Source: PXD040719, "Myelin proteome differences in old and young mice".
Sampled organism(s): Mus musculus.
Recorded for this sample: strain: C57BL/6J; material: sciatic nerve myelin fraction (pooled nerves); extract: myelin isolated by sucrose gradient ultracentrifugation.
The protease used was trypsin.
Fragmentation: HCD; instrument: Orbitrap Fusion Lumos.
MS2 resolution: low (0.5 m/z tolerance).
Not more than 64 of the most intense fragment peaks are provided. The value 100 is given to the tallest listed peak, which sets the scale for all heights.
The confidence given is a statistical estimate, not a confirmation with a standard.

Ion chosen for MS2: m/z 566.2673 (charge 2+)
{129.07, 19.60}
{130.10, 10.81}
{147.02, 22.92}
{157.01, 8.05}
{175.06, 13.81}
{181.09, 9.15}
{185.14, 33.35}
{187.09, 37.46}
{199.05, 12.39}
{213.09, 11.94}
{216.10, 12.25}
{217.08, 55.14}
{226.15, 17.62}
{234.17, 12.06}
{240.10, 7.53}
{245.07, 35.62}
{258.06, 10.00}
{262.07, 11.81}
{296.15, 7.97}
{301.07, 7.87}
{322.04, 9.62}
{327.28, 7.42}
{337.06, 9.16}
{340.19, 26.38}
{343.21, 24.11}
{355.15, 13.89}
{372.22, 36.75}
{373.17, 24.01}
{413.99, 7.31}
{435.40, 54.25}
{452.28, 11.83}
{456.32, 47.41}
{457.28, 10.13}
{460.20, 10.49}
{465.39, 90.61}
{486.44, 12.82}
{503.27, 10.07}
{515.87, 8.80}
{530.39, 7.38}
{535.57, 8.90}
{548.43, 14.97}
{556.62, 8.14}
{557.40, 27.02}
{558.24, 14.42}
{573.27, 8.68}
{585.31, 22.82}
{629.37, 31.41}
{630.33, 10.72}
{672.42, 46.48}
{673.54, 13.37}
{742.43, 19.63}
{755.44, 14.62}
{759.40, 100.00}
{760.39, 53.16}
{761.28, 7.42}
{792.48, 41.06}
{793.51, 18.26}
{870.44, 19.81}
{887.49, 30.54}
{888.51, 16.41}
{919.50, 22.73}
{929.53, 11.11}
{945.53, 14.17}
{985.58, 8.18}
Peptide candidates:
1) DEQSSELRPA (99%)
Calculated mass: 1130.5204 Da; Error: -0.3 ppm; Explained intensity: 46%; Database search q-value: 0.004; Specificity: one end was not made by the enzyme; Residues whose order the peaks leave open: D1-E2, P9-A10
Interpreted peaks: y2+ at 187.09 | y3+ at 343.21 | y4+ at 456.32 | y5+ at 585.31 | y6+ at 672.42 | y7+ at 759.40 | y8+ at 887.49 | b2+ at 245.07 | b3+ at 373.17 | b4+ at 460.20 | b8+ at 945.53 | y7-NH3+ at 742.43 | y8-NH3+ at 870.44 | b3-H2O+ at 355.15 | a2+ at 217.08 | p-H2O++ at 557.40 | y4+ 13C at 457.28 | y6+ 13C at 673.54 | y7+ 13C at 760.39 | y8+ 13C at 888.51